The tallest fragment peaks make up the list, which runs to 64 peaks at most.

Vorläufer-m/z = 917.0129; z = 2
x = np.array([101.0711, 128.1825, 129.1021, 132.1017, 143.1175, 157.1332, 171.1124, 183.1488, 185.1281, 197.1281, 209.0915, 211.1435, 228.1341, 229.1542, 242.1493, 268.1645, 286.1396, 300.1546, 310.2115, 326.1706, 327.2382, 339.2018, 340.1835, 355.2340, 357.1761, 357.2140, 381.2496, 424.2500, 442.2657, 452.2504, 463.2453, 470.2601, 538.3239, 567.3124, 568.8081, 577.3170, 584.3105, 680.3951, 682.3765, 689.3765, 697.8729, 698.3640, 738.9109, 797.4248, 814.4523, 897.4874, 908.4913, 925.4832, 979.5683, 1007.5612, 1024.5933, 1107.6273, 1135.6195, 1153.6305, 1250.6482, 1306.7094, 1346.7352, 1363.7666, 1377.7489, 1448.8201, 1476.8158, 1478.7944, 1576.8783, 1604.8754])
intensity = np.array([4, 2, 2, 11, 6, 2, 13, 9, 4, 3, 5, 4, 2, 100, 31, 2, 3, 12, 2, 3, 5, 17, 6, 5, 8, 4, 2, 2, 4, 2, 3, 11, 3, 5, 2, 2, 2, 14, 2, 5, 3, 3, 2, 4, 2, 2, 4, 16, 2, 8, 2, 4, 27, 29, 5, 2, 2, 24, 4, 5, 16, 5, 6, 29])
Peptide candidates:
1) GLALDPIPGRQSTAVQPL, probability 0.99
Modifications: none
Calculated monoisotopic mass: 1832.0156 Da
Intensity explained: 82%
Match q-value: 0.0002
Observed mass: 1832.011 Da
Residues whose order the peaks leave open: G1-L2, P8-T13
Identified fragments: 229.1542 y2, 242.1493 b3, 1604.8754 b16, 1153.6305 y11, 1135.6195 y11-H2O, 1363.7666 y13, 339.2018 y3-H2O, 1476.8158 b15, 680.3951 b7, 171.1124 b2, 300.1546 int(ALD), 470.2601 b5, 132.1017 y1, 143.1175 a2, 1576.8783 a16, 340.1835 y3-NH3, 567.3124 b6, 1448.8201 a15, 355.2340 b4, 689.3765 b14 2+, 1478.7944 y14, 327.2382 a4, 1377.7489 b14, 211.1435 y2-H2O, 357.2140 y3, 101.0711 Q immonium, 442.2657 a5, 185.1281 int(LA), 326.1706 int(LDP), 698.3640 y7-NH3, 268.1645 int(IPG), 452.2504 b5-H2O, 228.1341 int(VQ), 1306.7094 b13, 577.3170 y11 2+, 568.8081 y11-NH3 2+, 738.9109 b15 2+, 1346.7352 y13-NH3, 157.1332 int(LA-CO)

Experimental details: Organism of origin: Homo sapiens. Recorded for this sample: material: prefrontal cortex, sarkosyl-insoluble filament extract; clinical group: FTLD-TDP type C; extract: sarkosyl-insoluble, chymotrypsin digest; fraction: 1. The proteins underwent chymotrypsin digestion. Fragmentation: HCD; instrument: Q Exactive Plus.